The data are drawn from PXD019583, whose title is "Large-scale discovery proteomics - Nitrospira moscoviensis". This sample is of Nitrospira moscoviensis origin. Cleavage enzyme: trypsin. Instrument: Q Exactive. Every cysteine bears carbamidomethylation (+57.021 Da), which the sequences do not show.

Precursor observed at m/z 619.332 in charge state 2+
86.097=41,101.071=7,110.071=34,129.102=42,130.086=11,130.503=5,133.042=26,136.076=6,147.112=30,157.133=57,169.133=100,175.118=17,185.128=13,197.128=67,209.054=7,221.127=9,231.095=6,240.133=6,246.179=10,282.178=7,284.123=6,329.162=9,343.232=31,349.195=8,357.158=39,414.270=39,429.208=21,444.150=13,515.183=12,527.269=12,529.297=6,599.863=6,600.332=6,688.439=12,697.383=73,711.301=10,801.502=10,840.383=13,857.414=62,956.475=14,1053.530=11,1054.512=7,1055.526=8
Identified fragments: [(86.097, "immonium L/I"), (129.102, "y1-H2O"), (130.086, "y1-NH3"), (133.042, "immonium C(cam)"), (147.112, "y1"), (157.133, "a2"), (169.133, "internal PV-CO"), (185.128, "b2"), (197.128, "internal PV"), (246.179, "y2"), (282.178, "b3"), (284.123, "internal PAD"), (343.232, "y3"), (349.195, "y7^2"), (357.158, "internal PVC"), (414.270, "y4"), (429.208, "y8^2"), (444.150, "internal CPAD"), (527.269, "y10^2"), (529.297, "y5"), (600.332, "y6"), (697.383, "y7"), (840.383, "y8-NH3"), (857.414, "y8"), (956.475, "y9"), (1053.530, "y10")]
Interpretation: ALPVCPADAPVK, probability 0.99
Modifications: only the fixed ones
Formula: C55H92N14O16S
Theoretical neutral mass: 1236.6536 Da
Matched intensity: 82%
Bonds covered: 10 of 11
Source protein: Plastocyanin-like domain-containing protein (NITMOv2_3660, A0A0K2GHG0)